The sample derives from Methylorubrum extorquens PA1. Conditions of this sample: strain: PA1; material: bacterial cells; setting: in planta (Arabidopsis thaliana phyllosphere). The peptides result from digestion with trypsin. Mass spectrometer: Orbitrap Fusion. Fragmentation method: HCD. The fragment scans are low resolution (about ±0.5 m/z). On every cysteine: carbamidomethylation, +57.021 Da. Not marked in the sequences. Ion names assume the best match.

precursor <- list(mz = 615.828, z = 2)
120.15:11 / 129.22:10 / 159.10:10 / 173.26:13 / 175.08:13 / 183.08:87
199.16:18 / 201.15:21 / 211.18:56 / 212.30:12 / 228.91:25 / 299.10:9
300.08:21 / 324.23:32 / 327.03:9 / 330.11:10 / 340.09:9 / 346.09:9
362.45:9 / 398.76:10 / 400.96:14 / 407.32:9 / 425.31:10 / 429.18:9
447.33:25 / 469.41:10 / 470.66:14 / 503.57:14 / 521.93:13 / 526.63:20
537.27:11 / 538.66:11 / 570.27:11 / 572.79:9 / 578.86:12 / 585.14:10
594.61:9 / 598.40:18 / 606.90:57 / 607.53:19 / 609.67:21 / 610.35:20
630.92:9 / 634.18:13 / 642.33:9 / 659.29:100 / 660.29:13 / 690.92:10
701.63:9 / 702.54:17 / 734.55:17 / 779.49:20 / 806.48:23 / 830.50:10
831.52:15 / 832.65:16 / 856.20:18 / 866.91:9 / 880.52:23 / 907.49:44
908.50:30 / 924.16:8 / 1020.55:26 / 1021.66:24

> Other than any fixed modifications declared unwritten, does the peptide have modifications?
The answer is no.

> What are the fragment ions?
y1	175.08
y4	447.33
y6	659.29
y7	806.48
y8	907.49
y9	1020.55
b2	211.18
b3	324.23
b4	425.31
y6-NH3	642.33
b4-H2O	407.32
a2	183.08
parent-H2O++	606.90
immonium F	120.15
y6 13C	660.29
y8 13C	908.50

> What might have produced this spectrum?
PILTFPDGNTR
ID confidence: secure, 99%
Competing matches: nothing close

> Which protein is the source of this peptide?
Threonine--tRNA ligase (thrS, A0A2N9AS65), residues 2 to 12.